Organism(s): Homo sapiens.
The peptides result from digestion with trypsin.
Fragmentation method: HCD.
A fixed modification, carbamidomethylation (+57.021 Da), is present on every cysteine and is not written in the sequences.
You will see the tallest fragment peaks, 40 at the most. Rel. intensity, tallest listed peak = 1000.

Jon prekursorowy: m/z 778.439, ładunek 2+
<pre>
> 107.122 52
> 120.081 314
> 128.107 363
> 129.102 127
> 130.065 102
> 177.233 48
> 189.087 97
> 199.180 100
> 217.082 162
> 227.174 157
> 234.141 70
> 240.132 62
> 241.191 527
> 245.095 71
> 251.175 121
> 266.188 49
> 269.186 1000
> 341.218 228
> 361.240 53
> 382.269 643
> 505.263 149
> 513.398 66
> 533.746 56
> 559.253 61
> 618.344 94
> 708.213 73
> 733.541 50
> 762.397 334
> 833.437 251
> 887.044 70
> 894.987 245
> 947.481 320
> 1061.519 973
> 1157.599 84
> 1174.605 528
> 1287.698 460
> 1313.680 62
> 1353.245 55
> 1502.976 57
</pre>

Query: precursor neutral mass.
M = (m/z − 1.00728) × 2 = 1554.863 Da.

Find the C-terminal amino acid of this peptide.
K, that is, lysine.

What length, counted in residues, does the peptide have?
A total of 15 residues.

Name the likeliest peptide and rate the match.
[+42.0106]-LLLINNAGSLGDVSK
Est. probability: 0.99

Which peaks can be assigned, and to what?
a1 128.107
y1-H2O 129.102
int LL-CO 199.180
int LL 227.174
y2 234.141
a2 241.191
b2-H2O 251.175
b2 269.186
int LIN 341.218
b3 382.269
y5 505.263
y6 618.344
y8 762.397
y9 833.437
y10 947.481
y11 1061.519
y12 1174.605
y13 1287.698

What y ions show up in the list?
y2, y5, y6, y8, y9, y10, y11, y12 and y13.